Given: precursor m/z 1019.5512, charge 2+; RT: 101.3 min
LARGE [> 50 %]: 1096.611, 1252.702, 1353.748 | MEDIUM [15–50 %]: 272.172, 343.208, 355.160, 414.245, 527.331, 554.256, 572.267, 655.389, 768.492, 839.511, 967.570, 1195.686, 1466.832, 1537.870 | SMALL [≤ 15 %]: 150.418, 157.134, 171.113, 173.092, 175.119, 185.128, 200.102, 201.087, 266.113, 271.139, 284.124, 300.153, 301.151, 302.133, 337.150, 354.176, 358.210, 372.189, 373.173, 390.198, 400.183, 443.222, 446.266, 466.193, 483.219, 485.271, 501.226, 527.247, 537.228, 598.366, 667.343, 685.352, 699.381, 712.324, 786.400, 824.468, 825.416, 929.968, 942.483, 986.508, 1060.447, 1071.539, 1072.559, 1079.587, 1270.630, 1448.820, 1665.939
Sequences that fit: {"EATAQALTGVEQAIGALAAPR": "very high"}
Mods: none; Molecular formula: C87H148N26O30; Calculated monoisotopic mass: 2037.0855 Da; Error: +1.2 ppm; Bonds covered: 19 of 20; Taxon: Paracoccus denitrificans
Interpreted peaks: 175.119 is y(1), 272.172 is y(2), 343.208 is y(3), 414.245 is y(4), 527.331 is y(5), 598.366 is y(6), 655.389 is y(7), 839.511 is y(9), 967.570 is y(10), 1096.611 is y(11), 1195.686 is y(12), 1252.702 is y(13), 1353.748 is y(14), 1466.832 is y(15), 1537.870 is y(16), 1665.939 is y(17), 201.087 is b(2), 302.133 is b(3), 373.173 is b(4), 501.226 is b(5), 572.267 is b(6), 685.352 is b(7), 786.400 is b(8), 942.483 is b(10), 1071.539 is b(11), 1270.630 is b(13), 1079.587 is y(11)-NH3, 1448.820 is y(15)-H2O, 824.468 is y(17)-H2O++, 284.124 is b(3)-H2O, 355.160 is b(4)-H2O, 483.219 is b(5)-H2O, 554.256 is b(6)-H2O, 667.343 is b(7)-H2O, 825.416 is b(9)-H2O, 173.092 is a(2), 157.134 is AL-CO internal, 171.113 is IG internal, 185.128 is AL internal, 200.102 is AQ internal, 271.139 is AQA internal, 301.151 is TAQ internal, 372.189 is ATAQ internal

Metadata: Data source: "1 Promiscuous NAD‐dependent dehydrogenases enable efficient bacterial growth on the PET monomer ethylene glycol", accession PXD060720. The analysed material came from Paracoccus denitrificans SD1. Recorded for this sample: material: cells. For digestion, trypsin was used. The instrument was Orbitrap Exploris 480, and the fragmentation method was HCD.